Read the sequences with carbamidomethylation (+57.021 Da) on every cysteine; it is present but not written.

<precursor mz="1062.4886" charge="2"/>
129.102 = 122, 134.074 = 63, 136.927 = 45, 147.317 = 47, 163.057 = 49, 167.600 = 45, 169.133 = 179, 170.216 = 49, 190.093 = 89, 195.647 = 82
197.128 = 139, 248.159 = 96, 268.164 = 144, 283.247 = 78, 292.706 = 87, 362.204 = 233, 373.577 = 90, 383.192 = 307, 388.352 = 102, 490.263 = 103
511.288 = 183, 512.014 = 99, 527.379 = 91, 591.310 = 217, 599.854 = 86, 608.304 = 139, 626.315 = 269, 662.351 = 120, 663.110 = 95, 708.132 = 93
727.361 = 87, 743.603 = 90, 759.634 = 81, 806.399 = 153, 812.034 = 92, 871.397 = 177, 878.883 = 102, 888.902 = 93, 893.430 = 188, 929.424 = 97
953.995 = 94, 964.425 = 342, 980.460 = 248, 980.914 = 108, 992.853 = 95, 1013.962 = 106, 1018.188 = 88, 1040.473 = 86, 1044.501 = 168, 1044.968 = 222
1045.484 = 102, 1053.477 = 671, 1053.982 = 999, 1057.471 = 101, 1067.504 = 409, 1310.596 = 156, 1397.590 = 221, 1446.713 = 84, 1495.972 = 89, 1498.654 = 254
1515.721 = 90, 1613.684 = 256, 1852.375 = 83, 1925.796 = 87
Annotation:
prec-NH3++: 1053.982
prec-H2O++: 1053.477
y11+: 1067.504
y19++: 964.425
b4+: 383.192
b6+: 626.315
y16+: 1613.684
y15+: 1498.654
y10+: 980.460
y3+: 362.204
y14+: 1397.590
y5+: 591.310
y9+: 893.430
b5+: 511.288
a2+: 169.133
y17++: 871.397
y13+: 1310.596
y8+: 806.399
b3+: 268.164
b2+: 197.128
b6-H2O+: 608.304
y1-H2O+: 129.102
y6+: 662.351
b20-NH3++: 980.914
y20++: 1013.962
y4+: 490.263
b10+: 1057.471
y2+: 248.159
b7+: 727.361
Match: PVADKDTSNESSSGSATQNTK
How sure: firm, 99%
Other contenders: n/a
PTMs: none; Theoretical neutral mass: 2122.9614 Da; Share of listed intensity explained: 68%; Neutral mass: 2122.963 Da

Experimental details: Fragmentation mode: HCD. The sample consists of synthetic peptides.